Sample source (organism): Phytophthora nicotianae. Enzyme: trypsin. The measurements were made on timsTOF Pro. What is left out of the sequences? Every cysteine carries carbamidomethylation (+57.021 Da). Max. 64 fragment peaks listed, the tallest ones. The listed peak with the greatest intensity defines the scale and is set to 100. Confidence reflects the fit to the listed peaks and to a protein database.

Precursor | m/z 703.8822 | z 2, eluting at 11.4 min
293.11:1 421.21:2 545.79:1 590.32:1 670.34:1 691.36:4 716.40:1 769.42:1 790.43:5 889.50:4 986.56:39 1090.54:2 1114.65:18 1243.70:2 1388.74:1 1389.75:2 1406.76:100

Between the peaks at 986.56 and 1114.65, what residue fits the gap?
With a residue mass of 128.09, lysine (K) matches the gap of 128.09.

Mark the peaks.
590.32 [y6]; 691.36 [y7]; 790.43 [y8]; 889.50 [y9]; 986.56 [y10]; 1114.65 [y11]; 1243.70 [y12]; 293.11 [b2]; 421.21 [b3]; 716.40 [b6]; 1090.54 [b10]; 1406.76 [parent]

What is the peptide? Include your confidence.
YEKPVVTSADVAK (99%)

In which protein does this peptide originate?
Uncharacterized protein (L914_20157, W2M7S7), residues 840 to 852 (not unique: other genes encoding it, 4).